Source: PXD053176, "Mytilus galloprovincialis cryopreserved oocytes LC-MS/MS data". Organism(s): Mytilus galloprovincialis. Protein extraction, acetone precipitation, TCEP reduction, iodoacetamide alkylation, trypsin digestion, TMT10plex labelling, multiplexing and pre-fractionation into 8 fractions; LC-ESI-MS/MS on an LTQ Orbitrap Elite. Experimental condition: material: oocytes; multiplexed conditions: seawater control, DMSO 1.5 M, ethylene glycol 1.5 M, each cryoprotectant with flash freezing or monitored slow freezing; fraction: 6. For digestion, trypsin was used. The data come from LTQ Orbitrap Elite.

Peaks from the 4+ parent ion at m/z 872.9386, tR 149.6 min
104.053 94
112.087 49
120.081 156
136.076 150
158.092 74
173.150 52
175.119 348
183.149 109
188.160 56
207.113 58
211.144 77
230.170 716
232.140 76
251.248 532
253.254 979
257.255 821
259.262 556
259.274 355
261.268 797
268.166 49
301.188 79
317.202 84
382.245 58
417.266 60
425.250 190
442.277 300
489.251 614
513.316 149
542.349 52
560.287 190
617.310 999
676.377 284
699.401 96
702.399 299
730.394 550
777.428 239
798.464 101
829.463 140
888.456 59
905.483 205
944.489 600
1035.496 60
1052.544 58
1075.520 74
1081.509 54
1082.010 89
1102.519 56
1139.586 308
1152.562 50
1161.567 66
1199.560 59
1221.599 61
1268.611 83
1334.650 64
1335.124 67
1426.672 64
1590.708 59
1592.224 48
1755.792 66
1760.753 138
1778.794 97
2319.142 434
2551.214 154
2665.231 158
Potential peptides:
#1 [+229.1629]-SGDAGIVDMTPSK[+229.1629]PM[+15.9949]C[+57.0215]VESFQTYAPLGR | 80%
#2 [+229.1629]-SGDAGIVDM[+15.9949]TPSK[+229.1629]PMC[+57.0215]VESFQTYAPLGR | 20%
Localization is not certain.
Observed mass: 3487.725 Da
Identified fragments (first sequence): imm M 104.053 | imm R-17 112.087 | imm F 120.081 | imm Y 136.076 | y1-17 158.092 | y1 175.119 | internal-PL-28 183.149 | internal-PL 211.144 | tag ion 230.170 | y2 232.140 | internal-PLG 268.166 | b1 317.202 | y4-17 425.250 | y4 442.277 | b3 489.251 | y5 513.316 | internal-PSK[+229.1629] 542.349 | b4 560.287 | b5 617.310 | y6 676.377 | a6 702.399 | b6 730.394 | y7 777.428 | b7 829.463 | y8-17 888.456 | y8 905.483 | b8 944.489 | y9 1052.544 | b9 1075.520 | y10 1139.586